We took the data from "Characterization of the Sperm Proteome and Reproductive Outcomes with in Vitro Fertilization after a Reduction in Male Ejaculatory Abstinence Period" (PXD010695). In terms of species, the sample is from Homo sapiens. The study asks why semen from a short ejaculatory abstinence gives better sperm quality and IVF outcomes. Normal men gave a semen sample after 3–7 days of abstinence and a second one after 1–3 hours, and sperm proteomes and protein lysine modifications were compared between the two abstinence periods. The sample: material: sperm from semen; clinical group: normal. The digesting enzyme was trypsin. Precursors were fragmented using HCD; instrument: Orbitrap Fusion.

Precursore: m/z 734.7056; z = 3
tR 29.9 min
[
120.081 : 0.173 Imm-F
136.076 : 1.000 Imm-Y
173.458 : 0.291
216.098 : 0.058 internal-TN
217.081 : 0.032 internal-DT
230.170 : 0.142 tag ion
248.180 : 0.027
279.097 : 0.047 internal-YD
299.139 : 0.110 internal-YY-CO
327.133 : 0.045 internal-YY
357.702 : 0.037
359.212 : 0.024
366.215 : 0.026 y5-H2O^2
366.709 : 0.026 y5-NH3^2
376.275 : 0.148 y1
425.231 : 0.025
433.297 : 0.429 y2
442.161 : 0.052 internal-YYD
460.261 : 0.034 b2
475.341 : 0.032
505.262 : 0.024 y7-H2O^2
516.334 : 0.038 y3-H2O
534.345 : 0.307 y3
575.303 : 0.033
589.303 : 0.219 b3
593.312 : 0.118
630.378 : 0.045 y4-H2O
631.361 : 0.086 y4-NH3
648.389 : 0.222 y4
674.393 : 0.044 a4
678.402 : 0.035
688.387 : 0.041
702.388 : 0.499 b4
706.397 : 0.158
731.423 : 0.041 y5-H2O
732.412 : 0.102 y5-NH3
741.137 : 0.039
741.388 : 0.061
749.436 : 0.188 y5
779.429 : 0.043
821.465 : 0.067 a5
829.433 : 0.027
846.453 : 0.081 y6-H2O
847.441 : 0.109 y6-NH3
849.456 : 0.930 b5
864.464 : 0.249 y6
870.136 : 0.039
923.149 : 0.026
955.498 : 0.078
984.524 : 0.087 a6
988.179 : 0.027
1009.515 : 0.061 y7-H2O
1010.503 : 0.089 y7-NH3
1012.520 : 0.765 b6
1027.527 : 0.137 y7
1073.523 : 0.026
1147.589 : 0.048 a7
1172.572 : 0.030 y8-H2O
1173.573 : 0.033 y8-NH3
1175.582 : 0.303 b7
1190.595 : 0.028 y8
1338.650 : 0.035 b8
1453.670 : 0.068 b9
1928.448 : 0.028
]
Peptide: [+229.1629]-TEEIFYYYDTNTGK[+229.1629] [firm, 99%]
Mods: a TMT 6/10/11-plex tag on the N-terminus and a TMT 6/10/11-plex tag on K14 | Explained intensity: 86% | Source protein: Olfactomedin-4 (OLFM4, Q6UX06)